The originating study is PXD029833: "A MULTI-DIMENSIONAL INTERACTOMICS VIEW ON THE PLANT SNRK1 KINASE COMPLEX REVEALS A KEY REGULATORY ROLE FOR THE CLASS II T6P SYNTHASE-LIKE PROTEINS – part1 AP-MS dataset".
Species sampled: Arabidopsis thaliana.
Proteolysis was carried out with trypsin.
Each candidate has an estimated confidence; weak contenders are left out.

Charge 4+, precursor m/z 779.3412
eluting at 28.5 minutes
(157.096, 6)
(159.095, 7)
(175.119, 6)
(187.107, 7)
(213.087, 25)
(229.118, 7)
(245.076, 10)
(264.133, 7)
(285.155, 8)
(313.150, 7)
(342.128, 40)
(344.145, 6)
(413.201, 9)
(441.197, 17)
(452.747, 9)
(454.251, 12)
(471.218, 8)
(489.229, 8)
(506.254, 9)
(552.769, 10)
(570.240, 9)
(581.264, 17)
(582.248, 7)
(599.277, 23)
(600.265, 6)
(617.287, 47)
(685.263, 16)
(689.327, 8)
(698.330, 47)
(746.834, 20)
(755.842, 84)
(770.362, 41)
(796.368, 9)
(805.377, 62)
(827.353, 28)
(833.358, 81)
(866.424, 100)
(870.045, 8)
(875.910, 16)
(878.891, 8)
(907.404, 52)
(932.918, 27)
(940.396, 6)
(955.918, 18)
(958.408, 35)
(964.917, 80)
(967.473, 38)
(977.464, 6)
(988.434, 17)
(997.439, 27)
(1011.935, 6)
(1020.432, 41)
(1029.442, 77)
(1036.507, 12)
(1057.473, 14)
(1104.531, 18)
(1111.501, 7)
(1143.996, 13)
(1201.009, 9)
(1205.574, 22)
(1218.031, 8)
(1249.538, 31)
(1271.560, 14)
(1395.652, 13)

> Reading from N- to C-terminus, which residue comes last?
R, that is, arginine.

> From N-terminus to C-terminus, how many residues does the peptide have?
Length: 29 residues.

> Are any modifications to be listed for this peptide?
Yes. Mods: oxidation on M15.

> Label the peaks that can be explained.
866.424: y7
755.842: y13 2+
833.358: y22 3+
964.917: y17 2+
1029.442: y18 2+
805.377: y14 2+
907.404: y16 2+
617.287: b7
698.330: y12 2+
1020.432: y18-H2O 2+
342.128: int PDE
967.473: y8
958.408: b10
1249.538: y22 2+
997.439: y18-CH4SO 2+
932.918: y17-CH4SO 2+
213.087: int PD
599.277: b7-H2O
746.834: y13-H2O 2+
955.918: y17-H2O 2+
1104.531: y9
441.197: int PDEV
685.263: int PDEVED
1057.473: b11
1395.652: y12
454.251: y4
552.769: y9 2+
245.076: int DE
570.240: int PDEVE
1201.009: y21 2+
796.368: y14-H2O 2+
878.891: y15 2+
689.327: y12-H2O 2+
471.218: b6-H2O
489.229: b6
313.150: b4-H2O
229.118: int EV
157.096: b2
940.396: b10-H2O
344.145: int DEV
175.119: y1
600.265: b7-NH3

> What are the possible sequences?
VGSSSAQPDEVEDGM[Oxidation]VDGSFHTPEWHAAR (confidence 99%)

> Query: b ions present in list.
b2, b6, b7, b10 and b11.

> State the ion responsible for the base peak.
Peak at m/z 866.424, assigned y7: the last 7 residues (PEWHAAR), charge 1+.